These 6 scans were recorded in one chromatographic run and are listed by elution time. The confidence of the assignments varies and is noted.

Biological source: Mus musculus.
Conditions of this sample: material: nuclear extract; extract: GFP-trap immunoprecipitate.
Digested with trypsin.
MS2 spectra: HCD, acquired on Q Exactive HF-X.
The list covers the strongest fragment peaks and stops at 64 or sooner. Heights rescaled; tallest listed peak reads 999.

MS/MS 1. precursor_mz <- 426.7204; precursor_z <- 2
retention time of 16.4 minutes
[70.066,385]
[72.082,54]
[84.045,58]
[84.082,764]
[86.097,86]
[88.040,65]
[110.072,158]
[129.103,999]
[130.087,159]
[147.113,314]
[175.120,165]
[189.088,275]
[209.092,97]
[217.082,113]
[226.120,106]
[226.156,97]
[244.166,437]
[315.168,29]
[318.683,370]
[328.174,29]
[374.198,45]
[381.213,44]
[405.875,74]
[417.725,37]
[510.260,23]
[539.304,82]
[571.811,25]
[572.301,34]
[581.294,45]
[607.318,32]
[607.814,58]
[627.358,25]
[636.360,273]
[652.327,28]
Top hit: SEPLNHR
Estimated confidence: 0.35
Fragment assignments:
[70.066,385] = imm P
[72.082,54] = ?
[84.045,58] = imm E-H2O
[84.082,764] = ?
[86.097,86] = imm L/I
[88.040,65] = ?
[110.072,158] = imm H
[129.103,999] = ?
[130.087,159] = ?
[147.113,314] = ?
[175.120,165] = y1
[189.088,275] = a2
[209.092,97] = ?
[217.082,113] = b2
[226.120,106] = ?
[226.156,97] = ?
[244.166,437] = ?
[315.168,29] = ?
[318.683,370] = y5^2
[328.174,29] = ?
[374.198,45] = y6-H2O^2
[381.213,44] = ?
[405.875,74] = ?
[417.725,37] = ?
[510.260,23] = ?
[539.304,82] = y4
[571.811,25] = ?
[572.301,34] = ?
[581.294,45] = ?
[607.318,32] = ?
[607.814,58] = ?
[627.358,25] = ?
[636.360,273] = y5
[652.327,28] = ?

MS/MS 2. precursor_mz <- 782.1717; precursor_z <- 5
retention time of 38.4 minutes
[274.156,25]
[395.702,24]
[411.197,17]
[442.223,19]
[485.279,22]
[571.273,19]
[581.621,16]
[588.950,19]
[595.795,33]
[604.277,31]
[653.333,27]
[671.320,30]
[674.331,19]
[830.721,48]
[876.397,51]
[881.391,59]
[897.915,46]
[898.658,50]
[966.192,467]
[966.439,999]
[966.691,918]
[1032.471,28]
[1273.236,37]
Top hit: unknown

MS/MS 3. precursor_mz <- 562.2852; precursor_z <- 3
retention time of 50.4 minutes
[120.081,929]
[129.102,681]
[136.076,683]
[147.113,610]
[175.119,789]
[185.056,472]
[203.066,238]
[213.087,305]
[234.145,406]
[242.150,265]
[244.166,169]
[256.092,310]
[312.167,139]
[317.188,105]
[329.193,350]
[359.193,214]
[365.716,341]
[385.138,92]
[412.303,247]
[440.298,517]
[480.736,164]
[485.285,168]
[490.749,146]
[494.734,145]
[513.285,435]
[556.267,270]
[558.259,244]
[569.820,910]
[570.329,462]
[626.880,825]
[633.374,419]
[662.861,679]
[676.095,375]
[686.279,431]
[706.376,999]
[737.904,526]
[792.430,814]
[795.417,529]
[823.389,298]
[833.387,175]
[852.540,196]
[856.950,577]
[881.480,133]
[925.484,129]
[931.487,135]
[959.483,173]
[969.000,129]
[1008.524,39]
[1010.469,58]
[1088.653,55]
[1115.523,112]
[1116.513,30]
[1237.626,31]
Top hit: DSASWLQAAPRPTER
Estimated confidence: 0.90
Fragment assignments:
[120.081,929] = ?
[129.102,681] = ?
[136.076,683] = ?
[147.113,610] = ?
[175.119,789] = y1
[185.056,472] = b2-H2O
[203.066,238] = b2
[213.087,305] = ?
[234.145,406] = ?
[242.150,265] = ?
[244.166,169] = ?
[256.092,310] = b3-H2O
[312.167,139] = ?
[317.188,105] = ?
[329.193,350] = ?
[359.193,214] = ?
[365.716,341] = ?
[385.138,92] = ?
[412.303,247] = ?
[440.298,517] = ?
[480.736,164] = ?
[485.285,168] = ?
[490.749,146] = ?
[494.734,145] = ?
[513.285,435] = ?
[556.267,270] = ?
[558.259,244] = ?
[569.820,910] = y10^2
[570.329,462] = ?
[626.880,825] = ?
[633.374,419] = ?
[662.861,679] = y11^2
[676.095,375] = ?
[686.279,431] = ?
[706.376,999] = y12^2
[737.904,526] = ?
[792.430,814] = ?
[795.417,529] = ?
[823.389,298] = ?
[833.387,175] = ?
[852.540,196] = ?
[856.950,577] = ?
[881.480,133] = ?
[925.484,129] = ?
[931.487,135] = ?
[959.483,173] = ?
[969.000,129] = ?
[1008.524,39] = y9-NH3
[1010.469,58] = ?
[1088.653,55] = ?
[1115.523,112] = ?
[1116.513,30] = ?
[1237.626,31] = ?

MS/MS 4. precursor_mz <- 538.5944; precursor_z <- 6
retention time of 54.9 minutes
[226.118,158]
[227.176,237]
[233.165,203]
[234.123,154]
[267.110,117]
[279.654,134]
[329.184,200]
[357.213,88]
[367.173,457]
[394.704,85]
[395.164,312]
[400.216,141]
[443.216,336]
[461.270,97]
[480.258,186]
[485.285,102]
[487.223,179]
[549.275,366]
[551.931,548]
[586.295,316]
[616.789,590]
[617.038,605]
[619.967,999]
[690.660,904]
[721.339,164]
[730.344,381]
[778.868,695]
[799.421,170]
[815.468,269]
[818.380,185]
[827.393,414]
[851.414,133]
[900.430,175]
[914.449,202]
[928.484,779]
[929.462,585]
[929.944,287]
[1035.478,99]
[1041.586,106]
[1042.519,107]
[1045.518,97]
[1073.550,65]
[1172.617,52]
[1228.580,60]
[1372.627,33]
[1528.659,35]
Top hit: not identified

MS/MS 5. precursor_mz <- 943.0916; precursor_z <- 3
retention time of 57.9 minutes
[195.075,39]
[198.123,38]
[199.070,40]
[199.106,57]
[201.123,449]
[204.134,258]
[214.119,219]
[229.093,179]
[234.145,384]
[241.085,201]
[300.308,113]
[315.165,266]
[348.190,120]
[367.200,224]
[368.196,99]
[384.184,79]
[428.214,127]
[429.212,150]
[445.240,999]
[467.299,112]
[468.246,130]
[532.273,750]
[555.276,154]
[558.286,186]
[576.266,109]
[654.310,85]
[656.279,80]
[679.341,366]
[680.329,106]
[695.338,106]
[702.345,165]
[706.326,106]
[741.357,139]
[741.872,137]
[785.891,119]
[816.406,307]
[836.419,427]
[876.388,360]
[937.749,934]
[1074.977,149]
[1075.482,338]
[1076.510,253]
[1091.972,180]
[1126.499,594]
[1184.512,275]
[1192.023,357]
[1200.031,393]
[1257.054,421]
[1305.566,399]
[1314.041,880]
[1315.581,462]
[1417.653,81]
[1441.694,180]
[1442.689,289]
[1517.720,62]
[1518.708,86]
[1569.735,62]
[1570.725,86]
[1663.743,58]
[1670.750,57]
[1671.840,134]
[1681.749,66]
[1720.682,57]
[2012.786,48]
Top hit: none found
Several fragments fit a peptide of similar m/z: NVTKDHIMEIFSTYGK, 2+, precursor 941.97. Ions: y2 204.134, b2 214.119, b3 315.165, y3 367.200, y4 468.246, y5 555.276, b5 558.286, y6 702.345

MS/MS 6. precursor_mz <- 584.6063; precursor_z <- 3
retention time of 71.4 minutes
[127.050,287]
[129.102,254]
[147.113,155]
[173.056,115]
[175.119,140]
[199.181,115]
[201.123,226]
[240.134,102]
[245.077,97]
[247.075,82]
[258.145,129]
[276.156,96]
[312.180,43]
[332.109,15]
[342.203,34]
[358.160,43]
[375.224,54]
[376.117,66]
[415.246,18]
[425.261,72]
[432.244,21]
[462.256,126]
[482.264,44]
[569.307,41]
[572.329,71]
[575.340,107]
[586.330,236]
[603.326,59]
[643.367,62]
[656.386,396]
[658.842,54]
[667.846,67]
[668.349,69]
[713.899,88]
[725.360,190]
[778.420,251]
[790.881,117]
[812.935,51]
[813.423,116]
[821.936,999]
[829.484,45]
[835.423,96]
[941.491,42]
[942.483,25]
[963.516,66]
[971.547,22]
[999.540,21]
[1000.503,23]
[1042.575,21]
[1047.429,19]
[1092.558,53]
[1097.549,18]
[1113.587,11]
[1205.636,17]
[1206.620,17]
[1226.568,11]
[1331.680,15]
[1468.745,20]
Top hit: no confident match